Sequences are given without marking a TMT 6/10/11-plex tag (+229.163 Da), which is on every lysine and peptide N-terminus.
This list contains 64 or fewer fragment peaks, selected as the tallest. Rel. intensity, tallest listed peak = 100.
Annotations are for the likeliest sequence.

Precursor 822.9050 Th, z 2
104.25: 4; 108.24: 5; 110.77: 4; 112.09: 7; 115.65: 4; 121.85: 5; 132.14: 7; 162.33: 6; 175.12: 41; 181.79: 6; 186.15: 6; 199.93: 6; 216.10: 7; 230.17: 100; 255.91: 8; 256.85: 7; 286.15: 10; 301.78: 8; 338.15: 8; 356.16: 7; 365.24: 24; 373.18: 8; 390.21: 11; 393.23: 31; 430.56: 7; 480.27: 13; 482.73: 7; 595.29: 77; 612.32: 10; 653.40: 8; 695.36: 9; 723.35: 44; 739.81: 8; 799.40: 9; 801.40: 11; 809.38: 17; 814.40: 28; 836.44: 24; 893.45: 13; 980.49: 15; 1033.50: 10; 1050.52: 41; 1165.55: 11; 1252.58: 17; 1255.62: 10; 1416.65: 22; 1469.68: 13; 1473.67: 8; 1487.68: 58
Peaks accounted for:
112.09  Imm-R-NH3
175.12  y1
216.10  internal SQ
230.17  cleaved tag
286.15  y2-NH3
365.24  a1
373.18  y3-NH3
390.21  y3
393.23  b1
480.27  b2
595.29  b3
695.36  a4
723.35  b4
809.38  y8
814.40  prec-NH3²⁺
836.44  b5
893.45  b6
980.49  b7
1033.50  y10-NH3
1050.52  y10
1165.55  y11
1252.58  y12
Potential peptides: {"YSDQIGSTSSSQR": "99%"}
PTMs: only the fixed ones
Calculated mass: 1643.7954 Da
Mass error: +0.0 ppm
Share of listed intensity explained: 68%
Bond coverage: 9 of 12
Protein match: LIM domain 7 (LMO7, A0A8C0QLF0)

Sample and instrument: Sample from Canis lupus familiaris. Experimental condition: strain: MDCK-II. The digesting enzyme was trypsin. Acquisition instrument: Orbitrap Fusion Lumos.